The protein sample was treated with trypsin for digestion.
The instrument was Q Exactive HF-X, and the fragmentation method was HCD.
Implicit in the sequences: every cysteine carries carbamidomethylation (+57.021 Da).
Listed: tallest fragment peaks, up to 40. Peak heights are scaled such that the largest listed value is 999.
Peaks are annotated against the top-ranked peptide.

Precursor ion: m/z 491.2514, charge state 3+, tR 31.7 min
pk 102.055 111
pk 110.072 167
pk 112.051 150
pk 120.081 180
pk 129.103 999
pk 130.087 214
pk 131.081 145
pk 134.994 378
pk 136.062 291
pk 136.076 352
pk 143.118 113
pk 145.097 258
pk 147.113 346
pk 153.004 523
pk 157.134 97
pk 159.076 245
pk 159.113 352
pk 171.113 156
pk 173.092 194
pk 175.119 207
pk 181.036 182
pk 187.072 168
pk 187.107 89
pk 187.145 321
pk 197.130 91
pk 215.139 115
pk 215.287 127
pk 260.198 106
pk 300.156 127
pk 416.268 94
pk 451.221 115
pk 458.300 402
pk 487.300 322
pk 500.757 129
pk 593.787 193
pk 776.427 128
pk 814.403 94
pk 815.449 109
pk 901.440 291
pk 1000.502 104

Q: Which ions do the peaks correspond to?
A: {"147.113": "y1 +K", "260.198": "y2 +L", "814.403": "y7", "901.440": "y8 +S", "451.221": "y8++", "1000.502": "y9 +V", "500.757": "y9++", "593.787": "y11++ +GE", "173.092": "b2 +AT", "129.103": "y1-H2O", "130.087": "y1-NH3", "145.097": "a2", "300.156": "internal LGE", "102.055": "immonium E", "110.072": "immonium H"}

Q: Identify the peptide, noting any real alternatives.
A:
1. ATLGEVSNSEHSLK (confidence 0.99)

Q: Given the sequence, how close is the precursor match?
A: That is an error of +0.6 ppm, since the calculated m/z is 491.2511.

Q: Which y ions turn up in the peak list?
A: y1, y2, y7, y8, y9 and y11.